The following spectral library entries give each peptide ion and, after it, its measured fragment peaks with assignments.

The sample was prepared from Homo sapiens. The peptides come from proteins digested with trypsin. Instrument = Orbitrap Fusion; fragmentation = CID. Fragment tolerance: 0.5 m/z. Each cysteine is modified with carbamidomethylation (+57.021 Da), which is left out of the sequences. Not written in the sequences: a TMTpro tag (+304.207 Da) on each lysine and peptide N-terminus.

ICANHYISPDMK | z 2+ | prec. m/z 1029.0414
peak(418.28, 13) "b1"
peak(451.32, 18) "y1"
peak(578.35, 8) "b2"
peak(582.35, 76) "y2"
peak(583.22, 12) "y2+i"
peak(605.37, 9)
peak(649.50, 10) "b3"
peak(697.31, 8) "y3"
peak(710.74, 14)
peak(763.45, 25) "b4"
peak(794.50, 79) "y4"
peak(795.50, 13) "y4+i"
peak(812.21, 8)
peak(820.56, 16) "y11(2+)"
peak(872.50, 9) "a5"
peak(877.17, 9)
peak(881.51, 99) "y5"
peak(882.47, 19)
peak(900.56, 43) "b5"
peak(958.61, 7)
peak(961.64, 10)
peak(974.42, 8)
peak(975.67, 8)
peak(983.99, 12)
peak(993.55, 8)
peak(994.56, 50) "y6"
peak(995.70, 14) "y6+i"
peak(1006.78, 8)
peak(1011.65, 22)
peak(1013.80, 11)
peak(1019.98, 14) "parent-H2O(2+)"
peak(1020.70, 48)
peak(1035.53, 10)
peak(1063.52, 55) "b6"
peak(1064.53, 15) "b6+i"
peak(1146.59, 19)
peak(1157.67, 34) "y7"
peak(1158.69, 9)
peak(1170.21, 39)
peak(1175.59, 7)
peak(1176.64, 100) "b7"
peak(1177.64, 23) "b7+i"
peak(1245.71, 34) "b8-H2O"
peak(1246.64, 11)
peak(1263.72, 46) "b8"
peak(1264.69, 17) "b8+i"
peak(1294.76, 21) "y8"
peak(1295.72, 9) "y8+i"
peak(1318.79, 8)
peak(1408.75, 12) "y9"
peak(1458.65, 8) "b10-NH3"
peak(1465.81, 8)
peak(1475.78, 72) "b10"
peak(1476.85, 30) "b10+i"
peak(1606.89, 17) "b11"
peak(1639.75, 13) "y11"
peak(1640.65, 8) "y11+i"
peak(1828.05, 7)
peak(1897.93, 17)
peak(1898.95, 10)
peak(1899.99, 17)
peak(1900.99, 25)
peak(1902.00, 27)
peak(1903.01, 30)
Conf.: almost certain

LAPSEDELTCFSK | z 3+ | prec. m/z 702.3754
peak(418.38, 8) "b1"
peak(423.37, 8) "y4(2+)"
peak(450.36, 5) "b6-H2O(2+)"
peak(451.34, 86) "y1"
peak(452.29, 17) "y1+i"
peak(473.99, 12) "y5(2+)"
peak(489.43, 15) "b2"
peak(502.36, 6)
peak(523.92, 14) "b7(2+)"
peak(537.40, 6)
peak(538.40, 100) "y2"
peak(539.44, 17) "y2+i"
peak(540.38, 5)
peak(580.54, 38) "b8(2+)"
peak(613.18, 5)
peak(617.07, 6)
peak(621.98, 40) "b9-H2O(2+)"
peak(622.96, 6)
peak(631.02, 57) "b9(2+)"
peak(632.03, 7)
peak(656.53, 45)
peak(661.48, 5)
peak(662.62, 6)
peak(665.28, 5)
peak(666.16, 8)
peak(667.20, 7)
peak(673.10, 6)
peak(682.25, 7)
peak(684.22, 5)
peak(685.52, 48) "y3"
peak(686.53, 12) "y3+i"
peak(690.53, 42)
peak(691.36, 6)
peak(693.43, 9)
peak(694.14, 5)
peak(696.68, 7)
peak(711.05, 6) "b10(2+)"
peak(730.28, 5)
peak(738.88, 47)
peak(739.49, 45)
peak(740.28, 7)
peak(770.62, 10)
peak(775.65, 7)
peak(784.53, 30) "b11(2+) or b5-H2O"
peak(785.43, 5)
peak(802.61, 6) "b5"
peak(814.27, 7)
peak(818.77, 12)
peak(819.58, 8)
peak(828.09, 93) "b12(2+)"
peak(828.94, 29)
peak(845.54, 20) "y4"
peak(846.47, 6) "y4+i"
peak(851.46, 7)
peak(897.73, 7)
peak(931.50, 5)
peak(946.65, 7) "y5"
peak(947.65, 6) "y5+i"
peak(1046.52, 11) "b7"
peak(1047.66, 7) "b7+i"
peak(1159.71, 17) "b8"
peak(1160.69, 6) "b8+i"
peak(1260.76, 8) "b9"
peak(1261.81, 8) "b9+i"
Conf.: almost certain

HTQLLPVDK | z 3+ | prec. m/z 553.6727
peak(336.32, 8) "b3(2+)"
peak(378.81, 4)
peak(381.67, 37) "y4(2+)"
peak(382.28, 13)
peak(392.14, 3)
peak(392.88, 49) "b4(2+)"
peak(433.86, 7)
peak(435.42, 16)
peak(438.26, 6)
peak(448.64, 8)
peak(449.43, 89) "b5(2+)"
peak(450.41, 3)
peak(451.34, 14) "y1"
peak(459.87, 4)
peak(479.27, 4)
peak(484.32, 7)
peak(490.53, 7)
peak(497.97, 6)
peak(521.63, 4)
peak(526.01, 8)
peak(528.07, 7)
peak(531.98, 17)
peak(532.87, 10)
peak(533.67, 5)
peak(535.41, 4)
peak(537.49, 18)
peak(538.46, 5)
peak(539.27, 4)
peak(540.39, 3)
peak(542.31, 8)
peak(543.30, 6)
peak(544.54, 100)
peak(546.27, 4)
peak(547.62, 32) "b7(2+)"
peak(548.42, 6)
peak(564.34, 11)
peak(566.37, 12) "y2"
peak(595.59, 4)
peak(596.48, 3)
peak(598.05, 3)
peak(604.59, 9)
peak(605.46, 3)
peak(608.13, 3)
peak(627.20, 4)
peak(665.57, 4) "y3"
peak(679.52, 4)
peak(685.54, 8)
peak(686.57, 4)
peak(691.34, 4)
peak(715.03, 7)
peak(715.78, 5)
peak(742.30, 3)
peak(749.73, 12)
peak(750.77, 33)
peak(751.77, 63)
peak(752.68, 44)
peak(753.54, 4)
peak(761.47, 3)
peak(762.47, 56) "y4"
peak(763.49, 16) "y4+i"
peak(765.67, 4)
peak(766.56, 4)
peak(897.57, 17) "b5"
peak(898.59, 9) "b5+i"
Conf.: almost certain